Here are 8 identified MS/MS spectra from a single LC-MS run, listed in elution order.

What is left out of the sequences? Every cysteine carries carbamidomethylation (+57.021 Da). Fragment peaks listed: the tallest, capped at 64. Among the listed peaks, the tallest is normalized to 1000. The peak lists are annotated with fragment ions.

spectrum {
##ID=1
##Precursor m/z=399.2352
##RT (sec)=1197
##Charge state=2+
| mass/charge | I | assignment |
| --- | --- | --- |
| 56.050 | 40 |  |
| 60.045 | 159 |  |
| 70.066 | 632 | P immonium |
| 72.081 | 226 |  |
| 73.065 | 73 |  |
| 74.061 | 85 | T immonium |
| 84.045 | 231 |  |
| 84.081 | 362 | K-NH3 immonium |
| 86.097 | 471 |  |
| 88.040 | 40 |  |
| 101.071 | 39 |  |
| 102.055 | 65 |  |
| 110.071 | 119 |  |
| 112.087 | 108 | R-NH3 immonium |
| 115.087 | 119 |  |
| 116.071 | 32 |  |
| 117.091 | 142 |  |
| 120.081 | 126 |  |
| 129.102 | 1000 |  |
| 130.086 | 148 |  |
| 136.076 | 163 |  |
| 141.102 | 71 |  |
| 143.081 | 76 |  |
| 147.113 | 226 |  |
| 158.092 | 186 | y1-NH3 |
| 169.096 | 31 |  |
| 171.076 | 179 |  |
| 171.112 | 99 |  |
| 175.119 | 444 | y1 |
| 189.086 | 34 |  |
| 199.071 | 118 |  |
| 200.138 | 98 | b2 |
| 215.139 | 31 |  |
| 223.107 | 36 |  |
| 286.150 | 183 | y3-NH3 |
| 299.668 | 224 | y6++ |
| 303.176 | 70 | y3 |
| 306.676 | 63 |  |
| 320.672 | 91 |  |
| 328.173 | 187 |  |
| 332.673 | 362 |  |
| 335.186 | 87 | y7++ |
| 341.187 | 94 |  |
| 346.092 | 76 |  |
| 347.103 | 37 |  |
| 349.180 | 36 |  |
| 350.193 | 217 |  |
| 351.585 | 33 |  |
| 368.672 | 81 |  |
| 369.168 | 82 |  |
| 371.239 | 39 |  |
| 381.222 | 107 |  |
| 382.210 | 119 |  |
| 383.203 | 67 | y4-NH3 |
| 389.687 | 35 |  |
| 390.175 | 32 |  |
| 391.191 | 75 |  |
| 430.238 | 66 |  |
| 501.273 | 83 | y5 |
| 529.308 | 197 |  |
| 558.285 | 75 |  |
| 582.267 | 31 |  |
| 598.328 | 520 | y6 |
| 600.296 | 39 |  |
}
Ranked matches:
- KAPTPAGR (0.85)
Mods: none
Theoretical neutral mass: 796.4555 Da

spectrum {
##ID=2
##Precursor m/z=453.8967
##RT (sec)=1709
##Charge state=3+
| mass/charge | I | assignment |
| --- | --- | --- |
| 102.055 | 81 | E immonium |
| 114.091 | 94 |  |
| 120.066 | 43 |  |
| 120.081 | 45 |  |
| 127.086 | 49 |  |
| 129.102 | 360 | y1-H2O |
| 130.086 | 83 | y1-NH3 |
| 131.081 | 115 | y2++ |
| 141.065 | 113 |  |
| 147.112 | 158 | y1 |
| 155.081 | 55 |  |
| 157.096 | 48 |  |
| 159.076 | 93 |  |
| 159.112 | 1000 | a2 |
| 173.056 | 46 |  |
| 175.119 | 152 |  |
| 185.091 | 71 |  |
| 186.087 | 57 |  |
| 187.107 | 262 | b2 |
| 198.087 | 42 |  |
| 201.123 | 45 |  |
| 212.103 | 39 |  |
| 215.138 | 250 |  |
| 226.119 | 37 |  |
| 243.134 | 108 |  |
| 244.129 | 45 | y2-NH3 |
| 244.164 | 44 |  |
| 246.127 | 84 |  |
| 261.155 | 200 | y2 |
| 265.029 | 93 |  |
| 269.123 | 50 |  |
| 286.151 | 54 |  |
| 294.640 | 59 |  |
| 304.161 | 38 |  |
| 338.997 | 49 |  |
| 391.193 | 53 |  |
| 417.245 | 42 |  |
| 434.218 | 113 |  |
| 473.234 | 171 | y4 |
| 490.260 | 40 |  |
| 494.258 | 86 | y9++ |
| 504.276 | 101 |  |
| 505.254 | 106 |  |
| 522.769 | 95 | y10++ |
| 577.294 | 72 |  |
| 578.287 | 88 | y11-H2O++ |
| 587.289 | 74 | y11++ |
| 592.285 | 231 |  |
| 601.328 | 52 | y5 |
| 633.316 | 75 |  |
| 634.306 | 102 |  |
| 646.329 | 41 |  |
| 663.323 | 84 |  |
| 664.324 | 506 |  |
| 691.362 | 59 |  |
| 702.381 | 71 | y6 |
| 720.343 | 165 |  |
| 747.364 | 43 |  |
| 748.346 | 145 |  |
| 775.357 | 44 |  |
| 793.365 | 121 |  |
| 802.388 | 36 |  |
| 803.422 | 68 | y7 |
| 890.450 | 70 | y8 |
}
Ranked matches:
- SVEGPSTTKPDNK (0.99)
Mods: none
Theoretical neutral mass: 1358.6678 Da

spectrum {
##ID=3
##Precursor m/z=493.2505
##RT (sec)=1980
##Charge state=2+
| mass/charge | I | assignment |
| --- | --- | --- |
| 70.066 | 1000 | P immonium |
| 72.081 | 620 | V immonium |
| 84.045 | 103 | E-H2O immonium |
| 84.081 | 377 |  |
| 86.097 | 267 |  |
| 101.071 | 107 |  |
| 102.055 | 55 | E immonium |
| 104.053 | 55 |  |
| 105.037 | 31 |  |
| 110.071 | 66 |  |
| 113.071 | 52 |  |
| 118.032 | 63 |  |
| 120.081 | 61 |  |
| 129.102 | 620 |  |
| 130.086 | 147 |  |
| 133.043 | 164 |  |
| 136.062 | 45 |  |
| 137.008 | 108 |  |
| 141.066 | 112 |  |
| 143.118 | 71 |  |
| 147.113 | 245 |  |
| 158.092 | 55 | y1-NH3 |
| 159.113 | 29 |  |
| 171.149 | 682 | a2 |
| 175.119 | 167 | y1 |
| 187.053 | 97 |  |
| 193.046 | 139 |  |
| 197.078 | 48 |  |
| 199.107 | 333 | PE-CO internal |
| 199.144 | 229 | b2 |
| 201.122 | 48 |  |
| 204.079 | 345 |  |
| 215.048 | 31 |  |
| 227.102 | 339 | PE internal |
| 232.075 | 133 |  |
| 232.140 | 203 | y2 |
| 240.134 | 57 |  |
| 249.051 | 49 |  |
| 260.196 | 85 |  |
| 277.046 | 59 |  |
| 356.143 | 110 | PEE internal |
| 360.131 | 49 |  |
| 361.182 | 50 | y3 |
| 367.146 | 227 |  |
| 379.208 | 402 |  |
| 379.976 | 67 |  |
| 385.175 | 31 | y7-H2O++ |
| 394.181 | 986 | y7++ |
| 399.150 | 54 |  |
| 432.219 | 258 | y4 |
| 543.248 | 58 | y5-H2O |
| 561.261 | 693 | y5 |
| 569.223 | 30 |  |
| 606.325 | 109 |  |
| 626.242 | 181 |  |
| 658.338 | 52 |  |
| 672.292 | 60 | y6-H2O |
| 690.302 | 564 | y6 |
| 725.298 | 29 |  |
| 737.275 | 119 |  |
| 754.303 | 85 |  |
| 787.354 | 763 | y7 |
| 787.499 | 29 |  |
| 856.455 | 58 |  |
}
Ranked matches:
- VVPEEAEGR (0.99)
Mods: none
Theoretical neutral mass: 984.4876 Da

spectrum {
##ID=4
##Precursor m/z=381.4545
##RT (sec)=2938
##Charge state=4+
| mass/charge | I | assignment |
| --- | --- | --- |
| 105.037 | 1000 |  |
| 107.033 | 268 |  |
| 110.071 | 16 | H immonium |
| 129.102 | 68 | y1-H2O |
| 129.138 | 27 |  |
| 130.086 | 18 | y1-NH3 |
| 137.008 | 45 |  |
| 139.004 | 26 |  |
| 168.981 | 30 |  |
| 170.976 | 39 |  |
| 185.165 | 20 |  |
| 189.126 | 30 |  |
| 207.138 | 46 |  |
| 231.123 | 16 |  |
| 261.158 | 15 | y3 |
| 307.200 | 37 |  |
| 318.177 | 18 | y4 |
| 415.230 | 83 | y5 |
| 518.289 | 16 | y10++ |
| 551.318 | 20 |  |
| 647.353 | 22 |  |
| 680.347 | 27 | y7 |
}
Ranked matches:
- IGSTENLKHQPGGGK (0.90)
Mods: none
Theoretical neutral mass: 1521.7900 Da

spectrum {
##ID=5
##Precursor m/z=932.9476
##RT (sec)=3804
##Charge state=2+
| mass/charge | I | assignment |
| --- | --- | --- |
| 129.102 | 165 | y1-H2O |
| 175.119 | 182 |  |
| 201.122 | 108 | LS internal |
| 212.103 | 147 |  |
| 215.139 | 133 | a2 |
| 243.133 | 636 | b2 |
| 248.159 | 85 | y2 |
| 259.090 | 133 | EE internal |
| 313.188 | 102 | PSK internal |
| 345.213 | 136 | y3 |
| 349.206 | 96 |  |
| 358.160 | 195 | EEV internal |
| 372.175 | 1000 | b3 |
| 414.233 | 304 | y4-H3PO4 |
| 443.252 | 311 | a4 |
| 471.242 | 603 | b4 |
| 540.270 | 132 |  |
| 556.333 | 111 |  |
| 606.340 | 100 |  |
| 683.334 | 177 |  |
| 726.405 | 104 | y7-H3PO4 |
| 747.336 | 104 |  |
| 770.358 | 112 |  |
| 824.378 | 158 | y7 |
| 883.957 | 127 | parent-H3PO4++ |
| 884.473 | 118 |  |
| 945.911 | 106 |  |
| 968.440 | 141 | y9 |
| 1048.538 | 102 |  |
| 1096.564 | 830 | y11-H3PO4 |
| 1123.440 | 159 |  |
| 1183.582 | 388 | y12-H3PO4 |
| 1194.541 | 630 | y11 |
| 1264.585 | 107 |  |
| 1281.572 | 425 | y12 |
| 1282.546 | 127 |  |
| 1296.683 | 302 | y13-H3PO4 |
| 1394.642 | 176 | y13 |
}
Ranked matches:
- IEEVLSPEGSPSKS[Phospho]PTK (0.95)
Mods: phosphorylation on S14
Theoretical neutral mass: 1863.8867 Da

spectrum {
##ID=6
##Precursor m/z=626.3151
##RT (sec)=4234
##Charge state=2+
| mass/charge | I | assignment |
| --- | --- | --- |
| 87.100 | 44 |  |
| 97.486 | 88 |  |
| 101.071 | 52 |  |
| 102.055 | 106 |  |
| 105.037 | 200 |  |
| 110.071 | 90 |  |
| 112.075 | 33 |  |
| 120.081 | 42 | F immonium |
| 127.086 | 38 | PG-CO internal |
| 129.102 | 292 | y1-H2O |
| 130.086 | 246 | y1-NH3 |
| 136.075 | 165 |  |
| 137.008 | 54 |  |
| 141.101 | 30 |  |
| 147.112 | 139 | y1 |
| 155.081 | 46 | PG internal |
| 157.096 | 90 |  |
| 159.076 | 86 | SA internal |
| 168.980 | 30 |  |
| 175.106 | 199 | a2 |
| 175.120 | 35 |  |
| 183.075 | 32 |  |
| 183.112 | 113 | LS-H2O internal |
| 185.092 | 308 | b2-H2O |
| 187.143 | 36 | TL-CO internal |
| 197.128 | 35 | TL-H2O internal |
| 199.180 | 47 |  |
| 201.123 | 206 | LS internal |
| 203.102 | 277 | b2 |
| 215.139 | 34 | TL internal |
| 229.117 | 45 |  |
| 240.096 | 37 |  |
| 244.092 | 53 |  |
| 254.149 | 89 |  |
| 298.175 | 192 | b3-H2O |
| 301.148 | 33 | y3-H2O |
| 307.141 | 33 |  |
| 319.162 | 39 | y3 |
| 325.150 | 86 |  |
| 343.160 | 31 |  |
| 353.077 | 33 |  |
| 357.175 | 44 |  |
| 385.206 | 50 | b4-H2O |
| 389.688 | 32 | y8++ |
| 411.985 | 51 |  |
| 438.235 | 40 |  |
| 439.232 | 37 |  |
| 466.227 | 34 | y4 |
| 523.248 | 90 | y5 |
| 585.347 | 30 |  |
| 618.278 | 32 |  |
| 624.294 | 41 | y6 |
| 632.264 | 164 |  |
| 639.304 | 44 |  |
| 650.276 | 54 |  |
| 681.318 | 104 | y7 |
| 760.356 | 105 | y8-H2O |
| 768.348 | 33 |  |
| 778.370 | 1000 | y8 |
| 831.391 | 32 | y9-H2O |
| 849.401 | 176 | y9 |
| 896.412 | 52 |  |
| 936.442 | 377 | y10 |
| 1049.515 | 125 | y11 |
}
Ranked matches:
- TTLSAPGTGFGDK (0.99)
Mods: none
Theoretical neutral mass: 1250.6143 Da

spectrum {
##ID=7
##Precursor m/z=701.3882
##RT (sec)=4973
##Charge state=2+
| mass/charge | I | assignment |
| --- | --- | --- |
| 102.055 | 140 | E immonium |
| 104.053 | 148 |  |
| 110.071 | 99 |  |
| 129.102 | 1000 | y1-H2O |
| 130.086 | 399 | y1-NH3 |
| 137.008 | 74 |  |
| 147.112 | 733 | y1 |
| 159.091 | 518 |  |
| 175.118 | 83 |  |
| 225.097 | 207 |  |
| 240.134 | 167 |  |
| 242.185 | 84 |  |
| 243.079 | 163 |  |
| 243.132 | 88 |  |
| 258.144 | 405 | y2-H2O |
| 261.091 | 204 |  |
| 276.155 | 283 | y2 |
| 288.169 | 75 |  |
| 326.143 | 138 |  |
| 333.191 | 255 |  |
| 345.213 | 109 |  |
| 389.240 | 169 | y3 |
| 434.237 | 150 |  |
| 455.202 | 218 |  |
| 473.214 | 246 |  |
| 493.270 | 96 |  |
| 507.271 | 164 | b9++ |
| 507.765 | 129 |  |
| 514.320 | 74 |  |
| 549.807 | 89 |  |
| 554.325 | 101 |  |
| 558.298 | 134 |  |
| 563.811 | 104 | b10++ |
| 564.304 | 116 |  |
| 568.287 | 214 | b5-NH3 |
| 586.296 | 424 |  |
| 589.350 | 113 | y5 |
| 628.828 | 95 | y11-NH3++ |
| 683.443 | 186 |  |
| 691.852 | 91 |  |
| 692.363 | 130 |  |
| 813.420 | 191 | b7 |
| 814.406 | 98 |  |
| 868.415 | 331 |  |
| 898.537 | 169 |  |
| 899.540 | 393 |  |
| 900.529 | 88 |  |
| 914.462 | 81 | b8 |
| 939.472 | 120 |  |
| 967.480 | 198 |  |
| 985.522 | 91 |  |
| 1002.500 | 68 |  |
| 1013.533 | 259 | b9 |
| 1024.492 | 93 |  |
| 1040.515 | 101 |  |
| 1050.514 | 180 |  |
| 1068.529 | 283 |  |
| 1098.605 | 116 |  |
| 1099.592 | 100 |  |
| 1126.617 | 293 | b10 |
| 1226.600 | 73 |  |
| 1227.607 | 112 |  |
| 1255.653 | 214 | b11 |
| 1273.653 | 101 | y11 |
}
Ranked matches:
- KANDRLDTVIEK (0.99)
Mods: none
Theoretical neutral mass: 1400.7623 Da

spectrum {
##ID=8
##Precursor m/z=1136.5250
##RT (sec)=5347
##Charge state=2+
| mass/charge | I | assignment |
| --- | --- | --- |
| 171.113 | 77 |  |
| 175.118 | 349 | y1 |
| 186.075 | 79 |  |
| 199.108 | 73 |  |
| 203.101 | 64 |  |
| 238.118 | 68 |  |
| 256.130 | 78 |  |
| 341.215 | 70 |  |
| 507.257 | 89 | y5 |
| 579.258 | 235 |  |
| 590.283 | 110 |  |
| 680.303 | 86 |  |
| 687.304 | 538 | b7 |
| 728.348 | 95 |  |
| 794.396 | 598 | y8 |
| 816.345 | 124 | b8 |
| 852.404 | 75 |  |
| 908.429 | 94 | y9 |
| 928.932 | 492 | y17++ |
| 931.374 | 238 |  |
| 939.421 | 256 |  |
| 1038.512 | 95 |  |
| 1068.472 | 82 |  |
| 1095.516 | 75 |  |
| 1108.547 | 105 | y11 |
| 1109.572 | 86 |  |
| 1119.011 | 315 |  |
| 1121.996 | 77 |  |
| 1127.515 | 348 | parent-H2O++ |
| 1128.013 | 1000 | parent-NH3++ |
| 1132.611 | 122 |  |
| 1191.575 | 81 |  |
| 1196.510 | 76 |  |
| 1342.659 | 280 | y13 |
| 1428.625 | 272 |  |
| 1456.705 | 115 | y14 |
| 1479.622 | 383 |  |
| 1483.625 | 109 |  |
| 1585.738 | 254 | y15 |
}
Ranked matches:
- GVSGDRDENSFSLNSSLSSSAR (0.90)
Mods: none
Theoretical neutral mass: 2271.0363 Da

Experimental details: The study's record names Macaca mulatta and Rattus norvegicus. Heat-stable (boiled, high salt, beta-mercaptoethanol) brain lysate; DTT or TCEP reduction, iodoacetamide alkylation, trypsin digestion, C18 desalting; total or TiO2-enriched phosphopeptides; nanoAcquity C18 140 min gradient, Q Exactive Plus, top-20 DDA HCD. The sample: material: dorsolateral prefrontal cortex; time: 25.3 years of age; age group: aged; extract: heat-stable fraction, total lysate (unenriched). Cleaved with trypsin.